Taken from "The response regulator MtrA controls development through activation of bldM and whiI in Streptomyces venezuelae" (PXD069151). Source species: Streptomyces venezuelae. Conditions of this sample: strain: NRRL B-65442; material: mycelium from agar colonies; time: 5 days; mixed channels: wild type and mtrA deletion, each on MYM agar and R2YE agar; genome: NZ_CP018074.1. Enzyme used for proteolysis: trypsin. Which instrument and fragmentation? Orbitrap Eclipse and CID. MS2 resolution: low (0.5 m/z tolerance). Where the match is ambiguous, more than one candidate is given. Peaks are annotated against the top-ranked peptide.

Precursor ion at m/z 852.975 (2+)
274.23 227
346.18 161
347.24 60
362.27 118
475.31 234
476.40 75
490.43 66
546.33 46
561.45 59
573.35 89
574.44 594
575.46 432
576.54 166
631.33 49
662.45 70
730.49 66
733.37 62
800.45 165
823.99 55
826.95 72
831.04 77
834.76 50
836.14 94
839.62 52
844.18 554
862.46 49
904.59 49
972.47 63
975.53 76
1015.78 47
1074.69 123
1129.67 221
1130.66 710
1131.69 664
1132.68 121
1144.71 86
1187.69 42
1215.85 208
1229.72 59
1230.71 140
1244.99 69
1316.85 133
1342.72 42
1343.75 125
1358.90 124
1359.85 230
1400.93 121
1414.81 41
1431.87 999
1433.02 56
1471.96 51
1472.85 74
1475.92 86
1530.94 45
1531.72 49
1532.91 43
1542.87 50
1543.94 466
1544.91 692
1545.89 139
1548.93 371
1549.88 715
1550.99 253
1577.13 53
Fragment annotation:
274.23: y2
631.33: y5
730.49: y6
972.47: y8
1144.71: y10
1215.85: y11
1343.75: y12
362.27: b1
490.43: b2
561.45: b3
662.45: b4
733.37: b5
862.46: b6
975.53: b7
1074.69: b8
1187.69: b9
1316.85: b10
1431.87: b11
1530.94: b12
1414.81: b11-NH3
844.18: parent-H2O 2+
1433.02: b11 iso1
Putative peptide: [+304.2071]-GQATAELVLEDVR
Confidence: 0.99
Modifications: a TMTpro tag on the N-terminus | Calculated mass: 1703.9379 Da | Bonds covered: 12 of 12 | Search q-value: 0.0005 | Neutral mass: 1703.935 Da | Order not fixed by the main ion series: none